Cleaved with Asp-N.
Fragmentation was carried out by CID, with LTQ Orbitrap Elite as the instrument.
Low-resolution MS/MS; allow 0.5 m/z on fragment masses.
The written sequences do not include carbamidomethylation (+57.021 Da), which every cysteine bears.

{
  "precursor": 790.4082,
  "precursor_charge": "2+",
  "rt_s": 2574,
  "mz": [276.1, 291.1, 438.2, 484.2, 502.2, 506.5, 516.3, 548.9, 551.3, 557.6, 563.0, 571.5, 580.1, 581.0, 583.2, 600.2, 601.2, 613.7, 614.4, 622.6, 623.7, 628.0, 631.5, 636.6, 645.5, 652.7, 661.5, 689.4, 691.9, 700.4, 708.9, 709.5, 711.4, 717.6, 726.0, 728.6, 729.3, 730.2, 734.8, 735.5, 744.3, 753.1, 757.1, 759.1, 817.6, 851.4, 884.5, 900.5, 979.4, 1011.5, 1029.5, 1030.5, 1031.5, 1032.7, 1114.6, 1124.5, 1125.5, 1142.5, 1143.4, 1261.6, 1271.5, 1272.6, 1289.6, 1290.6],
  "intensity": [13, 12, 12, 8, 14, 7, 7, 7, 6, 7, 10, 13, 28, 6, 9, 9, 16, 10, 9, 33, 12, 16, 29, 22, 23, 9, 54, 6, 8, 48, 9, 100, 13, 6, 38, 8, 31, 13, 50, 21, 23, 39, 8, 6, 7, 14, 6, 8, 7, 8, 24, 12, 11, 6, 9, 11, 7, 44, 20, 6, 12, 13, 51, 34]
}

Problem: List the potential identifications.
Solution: EESRVKGNELFKSG
Chance of being right: 0.99
Not ruled out: -

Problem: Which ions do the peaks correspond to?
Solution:
- 291.1: y_3
- 438.2: y_4
- 484.2: b_4-H2O
- 502.2: b_4
- 551.3: y_5
- 583.2: b_5-H2O
- 601.2: b_5
- 661.5: y_12 2+
- 709.5: b_12 2+
- 711.4: b_6-H2O
- 726.0: y_13 2+
- 729.3: b_6
- 730.2: b_6 iso1
- 753.1: b_13 2+
- 851.4: y_8
- 900.5: b_8
- 979.4: y_9
- 1011.5: b_9-H2O
- 1029.5: b_9
- 1030.5: b_9 iso1
- 1124.5: b_10-H2O
- 1142.5: b_10
- 1143.4: b_10 iso1
- 1261.6: a_11
- 1272.6: b_11-NH3
- 1289.6: b_11
- 1290.6: b_11 iso1

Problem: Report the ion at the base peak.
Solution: It is b_12 2+ at m/z 709.5: the first 12 residues (EESRVKGNELFK), charge 2+.